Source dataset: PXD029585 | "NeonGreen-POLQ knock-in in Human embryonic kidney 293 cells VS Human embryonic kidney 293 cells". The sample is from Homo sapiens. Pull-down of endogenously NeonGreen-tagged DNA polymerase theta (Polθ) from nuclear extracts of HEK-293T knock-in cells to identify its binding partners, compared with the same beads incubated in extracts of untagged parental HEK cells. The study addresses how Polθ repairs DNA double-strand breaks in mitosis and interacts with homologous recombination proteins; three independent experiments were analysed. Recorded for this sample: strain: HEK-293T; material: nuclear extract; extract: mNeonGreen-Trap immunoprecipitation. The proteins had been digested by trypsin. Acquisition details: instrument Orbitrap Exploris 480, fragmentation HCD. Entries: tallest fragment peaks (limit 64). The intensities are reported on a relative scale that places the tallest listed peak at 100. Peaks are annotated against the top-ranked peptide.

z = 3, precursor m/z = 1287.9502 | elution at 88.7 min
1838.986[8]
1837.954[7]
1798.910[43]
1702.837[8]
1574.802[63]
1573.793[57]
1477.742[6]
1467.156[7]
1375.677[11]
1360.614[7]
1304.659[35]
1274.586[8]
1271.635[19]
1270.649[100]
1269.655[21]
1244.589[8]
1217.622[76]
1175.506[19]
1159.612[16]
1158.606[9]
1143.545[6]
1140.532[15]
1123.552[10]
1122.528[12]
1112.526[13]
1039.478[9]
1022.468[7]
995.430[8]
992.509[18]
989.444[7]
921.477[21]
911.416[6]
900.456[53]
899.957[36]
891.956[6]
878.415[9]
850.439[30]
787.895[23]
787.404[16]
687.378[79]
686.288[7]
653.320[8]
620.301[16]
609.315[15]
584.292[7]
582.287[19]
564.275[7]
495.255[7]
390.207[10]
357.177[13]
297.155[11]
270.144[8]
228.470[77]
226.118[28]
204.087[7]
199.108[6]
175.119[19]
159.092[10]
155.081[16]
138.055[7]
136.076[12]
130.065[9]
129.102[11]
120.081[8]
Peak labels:
m/z 175.119: y1+ +R
m/z 390.207: y3+ +TN
m/z 687.378: y6+ +PSL
m/z 850.439: y7+ +Y
m/z 921.477: y8+ +A
m/z 992.509: y9+ +A
m/z 1217.622: y12+ +PGA
m/z 609.315: y12++
m/z 1304.659: y13+ +S
m/z 1375.677: y14+ +A
m/z 1573.793: y16+ +PT
m/z 787.404: y16++
m/z 1798.910: y19+ +PGA
m/z 899.957: y19++
m/z 620.301: b6+
m/z 911.416: b9+ +GSF
m/z 1039.478: b10+ +Q
m/z 1140.532: b11+ +T
m/z 1143.545: y24-H2O++
m/z 1022.468: b10-NH3+
m/z 1122.528: b11-H2O+
m/z 155.081: internal PG
m/z 199.108: internal TP
m/z 226.118: internal PGA
m/z 270.144: internal APT
m/z 297.155: internal PGAA
m/z 357.177: internal PTAS
m/z 495.255: internal PGAPTA
m/z 120.081: immonium F
m/z 136.076: immonium Y
m/z 900.456: y19++ iso1
m/z 1574.802: y16+ iso1
Hits:
1) TSQFGVGSFQTPSSFSSMSLPGAPTASPGAAAYPSLTNR | 90%
Modified residues: none
Elemental formula: C169H257N45O57S
Calculated mass: 3860.8316 Da
Precursor error: -0.7 ppm
Bond coverage: 15 of 38
Neutral mass: 3860.829 Da
Order taken from the database: T1-V6, G7-F9, P12-L20, P21-A23, P24-T25, P28-A30, P34-L36, T37-N38